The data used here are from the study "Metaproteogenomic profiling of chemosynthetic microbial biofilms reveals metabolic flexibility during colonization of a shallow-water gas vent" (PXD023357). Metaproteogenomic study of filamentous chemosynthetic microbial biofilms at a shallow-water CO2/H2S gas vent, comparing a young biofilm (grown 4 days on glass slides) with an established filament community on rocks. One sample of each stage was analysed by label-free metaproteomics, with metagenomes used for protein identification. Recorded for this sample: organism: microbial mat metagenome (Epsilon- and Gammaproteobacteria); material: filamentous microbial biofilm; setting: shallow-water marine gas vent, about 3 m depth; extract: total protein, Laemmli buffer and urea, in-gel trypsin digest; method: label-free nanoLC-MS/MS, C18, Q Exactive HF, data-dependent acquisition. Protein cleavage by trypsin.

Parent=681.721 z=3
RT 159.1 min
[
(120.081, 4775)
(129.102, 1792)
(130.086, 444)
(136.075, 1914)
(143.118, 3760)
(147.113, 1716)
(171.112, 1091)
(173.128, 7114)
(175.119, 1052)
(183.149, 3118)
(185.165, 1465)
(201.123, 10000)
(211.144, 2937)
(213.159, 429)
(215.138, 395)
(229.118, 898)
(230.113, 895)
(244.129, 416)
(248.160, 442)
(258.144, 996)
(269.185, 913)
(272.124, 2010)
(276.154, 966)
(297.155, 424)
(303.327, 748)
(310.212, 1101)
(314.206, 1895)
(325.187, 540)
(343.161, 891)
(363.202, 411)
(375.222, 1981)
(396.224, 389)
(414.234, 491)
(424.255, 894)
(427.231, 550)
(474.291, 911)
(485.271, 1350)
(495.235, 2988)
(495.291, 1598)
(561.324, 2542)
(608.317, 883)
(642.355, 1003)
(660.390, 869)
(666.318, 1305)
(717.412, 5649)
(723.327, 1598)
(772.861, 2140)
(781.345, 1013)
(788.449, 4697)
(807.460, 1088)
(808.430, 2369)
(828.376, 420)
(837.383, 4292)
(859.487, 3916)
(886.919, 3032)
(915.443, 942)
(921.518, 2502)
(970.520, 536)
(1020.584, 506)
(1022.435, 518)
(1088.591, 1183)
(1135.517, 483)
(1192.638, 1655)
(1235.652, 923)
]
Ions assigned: 147.113 (y1); 276.154 (y2); 375.222 (y3); 474.291 (y4); 561.324 (y5); 660.390 (y6); 717.412 (y7); 788.449 (y8); 859.487 (y9); 1088.591 (y11); 1235.652 (y12); 201.123 (b2); 314.206 (b3); 129.102 (y1-18); 130.086 (y1-17); 258.144 (y2-18); 970.520 (y10-17); 485.271 (y10-18^2); 808.430 (y16-17^2); 173.128 (a2); 183.149 (int. LP-28); 185.165 (int. IV-28); 211.144 (int. LP); 213.159 (int. IV); 229.118 (int. VE); 230.113 (int. TQ); 244.129 (int. GVS); 310.212 (int. PIV); 424.255 (int. PIVN); 495.291 (int. PIVNA); 642.355 (int. PIVNAF); 120.081 (immonium F)
Top candidate: SLLPIVNAFTQAAGVSVVEK
Match confidence: 0.99
Share of listed intensity explained: 63%; Backbone bonds with an ion: 13 of 19; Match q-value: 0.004; Measured neutral mass: 2042.141 Da; Cleavage: one end was not made by the enzyme; Residues whose order the peaks leave open: S1-L2, P4-A8, T10-Q11